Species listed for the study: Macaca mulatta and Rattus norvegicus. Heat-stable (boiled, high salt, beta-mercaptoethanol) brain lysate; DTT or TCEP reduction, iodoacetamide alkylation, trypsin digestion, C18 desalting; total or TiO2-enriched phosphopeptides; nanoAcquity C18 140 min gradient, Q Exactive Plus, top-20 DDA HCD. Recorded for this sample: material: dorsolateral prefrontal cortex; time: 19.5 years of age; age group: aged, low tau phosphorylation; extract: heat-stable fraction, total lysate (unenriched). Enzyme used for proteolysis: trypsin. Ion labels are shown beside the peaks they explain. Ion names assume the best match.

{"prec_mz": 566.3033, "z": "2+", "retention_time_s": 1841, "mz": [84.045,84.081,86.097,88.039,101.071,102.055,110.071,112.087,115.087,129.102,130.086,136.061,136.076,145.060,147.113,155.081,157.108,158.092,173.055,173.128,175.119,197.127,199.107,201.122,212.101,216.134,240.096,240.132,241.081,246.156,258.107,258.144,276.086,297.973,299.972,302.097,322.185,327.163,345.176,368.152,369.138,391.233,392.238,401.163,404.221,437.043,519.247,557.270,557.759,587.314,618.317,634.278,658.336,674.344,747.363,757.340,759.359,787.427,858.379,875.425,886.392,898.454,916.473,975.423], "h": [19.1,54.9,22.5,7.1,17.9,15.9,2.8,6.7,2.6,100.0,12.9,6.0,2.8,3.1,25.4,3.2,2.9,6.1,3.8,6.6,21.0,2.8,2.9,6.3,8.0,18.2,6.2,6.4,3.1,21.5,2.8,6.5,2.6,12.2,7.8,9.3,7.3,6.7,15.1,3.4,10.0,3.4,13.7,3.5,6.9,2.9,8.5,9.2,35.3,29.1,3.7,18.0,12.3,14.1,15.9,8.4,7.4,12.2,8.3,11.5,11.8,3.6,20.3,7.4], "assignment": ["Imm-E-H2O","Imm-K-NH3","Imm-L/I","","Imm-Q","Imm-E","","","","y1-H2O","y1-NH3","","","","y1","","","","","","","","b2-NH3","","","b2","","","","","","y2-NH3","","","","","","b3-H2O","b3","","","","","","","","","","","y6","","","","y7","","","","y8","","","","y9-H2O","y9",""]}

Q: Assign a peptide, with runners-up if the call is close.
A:
1. SKELSPGSAQK - 99%

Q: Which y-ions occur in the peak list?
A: y1, y6, y7, y8 and y9.

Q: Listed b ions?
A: b2 and b3.